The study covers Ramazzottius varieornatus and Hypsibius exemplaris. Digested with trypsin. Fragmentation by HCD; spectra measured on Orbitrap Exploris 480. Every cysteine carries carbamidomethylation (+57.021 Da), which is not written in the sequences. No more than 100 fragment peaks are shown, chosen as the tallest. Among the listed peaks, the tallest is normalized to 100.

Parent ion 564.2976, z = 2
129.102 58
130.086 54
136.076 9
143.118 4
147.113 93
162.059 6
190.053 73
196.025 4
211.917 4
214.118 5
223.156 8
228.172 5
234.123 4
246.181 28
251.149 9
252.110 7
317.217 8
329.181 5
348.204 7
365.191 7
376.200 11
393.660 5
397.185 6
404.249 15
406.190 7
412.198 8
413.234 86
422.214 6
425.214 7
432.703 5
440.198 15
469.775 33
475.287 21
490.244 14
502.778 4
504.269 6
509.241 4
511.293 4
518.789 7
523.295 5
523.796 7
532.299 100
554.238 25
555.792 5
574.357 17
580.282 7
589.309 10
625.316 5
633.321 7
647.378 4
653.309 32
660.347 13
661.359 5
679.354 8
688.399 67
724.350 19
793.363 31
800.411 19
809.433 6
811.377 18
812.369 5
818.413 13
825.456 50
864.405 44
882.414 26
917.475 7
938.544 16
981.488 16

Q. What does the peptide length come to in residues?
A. It has 10 residues.

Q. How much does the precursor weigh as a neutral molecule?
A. 1126.581 Da [(m/z − 1.00728) × 2].

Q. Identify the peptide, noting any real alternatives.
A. [Acetyl]-M[Oxidation]IHNVASAVK, 0.99

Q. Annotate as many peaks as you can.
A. y1-H2O = 129.102 | y1-NH3 = 130.086 | y1 = 147.113 | a1 = 162.059 | b1 = 190.053 | internal-NV = 214.118 | internal-IH-CO = 223.156 | y2-H2O = 228.172 | y2 = 246.181 | internal-IH = 251.149 | internal-HN = 252.110 | y3 = 317.217 | internal-VASA = 329.181 | internal-IHN = 365.191 | b3-CH4SO = 376.200 | b7-H2O 2+ = 397.185 | y4 = 404.249 | b7 2+ = 406.190 | a3 = 412.198 | y8 2+ = 413.234 | internal-HNVA = 422.214 | b8-H2O 2+ = 432.703 | b3 = 440.198 | y9 2+ = 469.775 | y5 = 475.287 | b4-CH4SO = 490.244 | parent-CH4SO 2+ = 532.299 | b4 = 554.238 | parent-NH3 2+ = 555.792 | y6 = 574.357 | b5-CH4SO = 589.309 | a5 = 625.316 | b5 = 653.309 | b6-CH4SO = 660.347 | y7 = 688.399 | b6 = 724.350 | b7-H2O = 793.363 | b7 = 811.377 | b8-CH4SO = 818.413 | y8 = 825.456 | b8-H2O = 864.405 | b8 = 882.414 | y9 = 938.544 | b9 = 981.488

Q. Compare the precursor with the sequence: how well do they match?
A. The error is +0.1 ppm, given a calculated m/z of 564.2975.